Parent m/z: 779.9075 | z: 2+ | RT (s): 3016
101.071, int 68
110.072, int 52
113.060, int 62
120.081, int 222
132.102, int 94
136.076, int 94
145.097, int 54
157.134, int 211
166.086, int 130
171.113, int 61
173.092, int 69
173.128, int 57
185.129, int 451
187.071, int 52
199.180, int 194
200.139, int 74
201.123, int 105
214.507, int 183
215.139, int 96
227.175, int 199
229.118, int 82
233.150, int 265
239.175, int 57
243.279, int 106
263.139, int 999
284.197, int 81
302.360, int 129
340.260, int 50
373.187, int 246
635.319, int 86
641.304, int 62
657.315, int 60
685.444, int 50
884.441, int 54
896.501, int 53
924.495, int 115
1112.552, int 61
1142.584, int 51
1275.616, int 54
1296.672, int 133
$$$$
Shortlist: {"LAVENLFHPFQPF": "85%"}
Molecular formula: C77H107N17O18 | Calculated monoisotopic mass: 1557.7980 Da | Precursor mass error: +1.6 ppm | Bonds covered: 5 of 12 | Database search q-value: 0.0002 | Precursor neutral mass: 1557.800 Da | Specificity: one end was not made by the enzyme
Peaks accounted for: 101.071 imm. Q, 110.072 imm. H, 120.081 imm. F, 157.134 a2, 166.086 y1, 171.113 internal-AV, 185.129 b2, 201.123 internal-VE-CO, 229.118 internal-VE, 263.139 y2, 284.197 b3, 373.187 y3-H2O, 635.319 y5, 896.501 a8, 924.495 b8, 1275.616 y10, 1296.672 b11

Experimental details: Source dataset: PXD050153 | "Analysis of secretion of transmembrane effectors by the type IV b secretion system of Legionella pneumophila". The analysed material came from Legionella pneumophila. Proteolysis: trypsin. Tandem mass spectra were obtained on Q Exactive by means of HCD fragmentation.